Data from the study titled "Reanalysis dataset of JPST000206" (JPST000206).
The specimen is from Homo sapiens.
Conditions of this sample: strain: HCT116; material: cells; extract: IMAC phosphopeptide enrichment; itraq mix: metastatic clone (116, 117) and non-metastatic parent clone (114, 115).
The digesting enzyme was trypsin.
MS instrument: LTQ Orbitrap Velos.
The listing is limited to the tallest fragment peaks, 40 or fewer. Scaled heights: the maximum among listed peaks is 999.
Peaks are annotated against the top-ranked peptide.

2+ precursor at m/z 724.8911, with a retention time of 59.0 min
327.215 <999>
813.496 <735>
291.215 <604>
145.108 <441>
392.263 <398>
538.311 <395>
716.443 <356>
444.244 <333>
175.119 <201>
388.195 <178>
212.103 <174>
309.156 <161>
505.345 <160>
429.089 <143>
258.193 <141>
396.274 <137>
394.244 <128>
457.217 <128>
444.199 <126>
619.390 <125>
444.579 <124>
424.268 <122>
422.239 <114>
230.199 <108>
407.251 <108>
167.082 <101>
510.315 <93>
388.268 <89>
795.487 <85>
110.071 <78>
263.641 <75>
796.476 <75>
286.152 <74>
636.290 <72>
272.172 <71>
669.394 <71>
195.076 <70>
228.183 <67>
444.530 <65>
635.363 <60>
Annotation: 145.108 cleaved tag; 212.103 internal PN; 230.199 a_1; 258.193 b_1; 291.215 y_1; 309.156 internal PNP; 327.215 b_2-H3PO4; 392.263 y_2; 407.251 y_6(2+); 422.239 internal PPNL; 424.268 b_3-H3PO4; 505.345 y_3; 538.311 b_4-H3PO4; 619.390 y_4; 635.363 b_5-H3PO4; 636.290 b_4; 716.443 y_5; 795.487 y_6-H2O; 796.476 y_6-NH3; 813.496 y_6
Ranking: {"(itraq4)-LS(ph)PNPPNLTK(itraq4)": "near certain, 99%"}
Modifications: an iTRAQ 4-plex tag on the N-terminus, phosphorylation on S2 and an iTRAQ 4-plex tag on K10 | Error: -0.2 ppm | Intensity explained: 70% | Cleavages seen: 7 of 9 | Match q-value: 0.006 | Neutral mass: 1447.768 Da | Residues whose order the peaks leave open: S2-N4